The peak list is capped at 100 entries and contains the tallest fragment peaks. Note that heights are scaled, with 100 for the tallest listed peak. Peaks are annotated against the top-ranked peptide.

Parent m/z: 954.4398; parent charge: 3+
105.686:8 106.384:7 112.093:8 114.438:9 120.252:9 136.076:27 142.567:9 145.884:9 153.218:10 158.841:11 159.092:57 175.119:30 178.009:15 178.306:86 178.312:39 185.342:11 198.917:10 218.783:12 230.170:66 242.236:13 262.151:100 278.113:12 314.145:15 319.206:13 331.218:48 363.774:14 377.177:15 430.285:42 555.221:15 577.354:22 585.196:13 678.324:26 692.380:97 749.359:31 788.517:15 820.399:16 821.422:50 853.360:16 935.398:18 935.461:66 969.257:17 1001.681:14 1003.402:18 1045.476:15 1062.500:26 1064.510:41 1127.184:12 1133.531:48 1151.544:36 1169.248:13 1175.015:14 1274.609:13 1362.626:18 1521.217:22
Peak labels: 175.119 [y1 +R], 262.151 [y2 +S], 377.177 [y3 +D], 678.324 [y6 +GML], 749.359 [y7 +A], 820.399 [y8 +A], 1062.500 [y10 +NQ], 1133.531 [y11 +A], 331.218 [b1 +[TMT6plex]-T], 430.285 [b2 +V], 577.354 [b3 +F], 692.380 [b4 +D], 821.422 [b5 +E], 935.461 [b6 +N], 1064.510 [b7 +E], 1151.544 [b8 +S], 1045.476 [y10-NH3], 278.113 [internal YN], 314.145 [internal ANQ], 136.076 [immonium Y], 159.092 [immonium W], 230.170 [intact tag]
Best hit: [TMT6plex]-TVFDENESWYNNANQAAGMLDSR
Confidence: 99%
Formula: C119[13C]4H182N33[15N]O43S
Intensity explained: 63%
Cleavages seen: 16 of 22
From protein: Hephaestin (Heph, Q9Z0Z4)
Position in protein: 582-604
Species: Mus musculus
Cleavage: one end was not made by the enzyme
Stretches of unproven order: W9-N12, N14-Q15, G18-L20

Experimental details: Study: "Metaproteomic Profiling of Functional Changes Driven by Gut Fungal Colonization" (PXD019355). The sample is from Mus musculus. Sample conditions: material: jejunal tissue. Digestion of the proteins employed trypsin. MS2 spectra: HCD, acquired on Orbitrap Fusion Lumos.